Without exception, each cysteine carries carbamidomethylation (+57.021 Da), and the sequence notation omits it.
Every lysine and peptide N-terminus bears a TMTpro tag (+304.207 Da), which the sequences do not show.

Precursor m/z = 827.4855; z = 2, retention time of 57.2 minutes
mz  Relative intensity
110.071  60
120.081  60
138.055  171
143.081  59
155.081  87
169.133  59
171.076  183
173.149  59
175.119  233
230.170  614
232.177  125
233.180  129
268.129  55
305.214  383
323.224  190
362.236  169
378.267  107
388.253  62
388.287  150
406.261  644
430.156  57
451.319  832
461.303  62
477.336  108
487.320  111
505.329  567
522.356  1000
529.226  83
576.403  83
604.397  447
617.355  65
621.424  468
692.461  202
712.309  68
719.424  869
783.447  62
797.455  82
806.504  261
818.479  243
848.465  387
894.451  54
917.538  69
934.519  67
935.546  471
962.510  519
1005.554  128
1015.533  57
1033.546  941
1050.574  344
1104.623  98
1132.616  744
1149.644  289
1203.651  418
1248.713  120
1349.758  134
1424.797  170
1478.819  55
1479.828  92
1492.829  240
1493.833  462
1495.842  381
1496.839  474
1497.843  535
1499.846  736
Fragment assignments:
mz,ion
451.319,y1 +K
522.356,y2 +A
621.424,y3 +V
692.461,y4 +A
806.504,y5 +N
935.546,y6 +E
1050.574,y7 +D
1149.644,y8 +V
1248.713,y9 +V
406.261,b1 +T
505.329,b2 +V
604.397,b3 +V
719.424,b4 +D
848.465,b5 +E
962.510,b6 +N
1033.546,b7 +A
1132.616,b8 +V
1203.651,b9 +A
917.538,y6-H2O
487.320,b2-H2O
1015.533,b7-H2O
378.267,a1
477.336,a2
576.403,a3
934.519,a6
1005.554,a7
1104.623,a8
818.479,prec-H2O^2
430.156,internal DENA
305.214,whole tag
Peptide: TVVDENAVAK - confident, 99%
Mods: only the fixed ones
Elemental formula: C60[13C]14H126N14[15N]4O23
Monoisotopic mass: 1652.9594 Da
Bonds covered: 9 of 9
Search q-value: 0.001
Precursor neutral mass: 1652.956 Da
Termini: one end was not made by the enzyme

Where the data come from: This sample is of Homo sapiens origin. Proteins were cut into peptides with trypsin. The measurements used Orbitrap Exploris 480 as the mass spectrometer and HCD for fragmentation.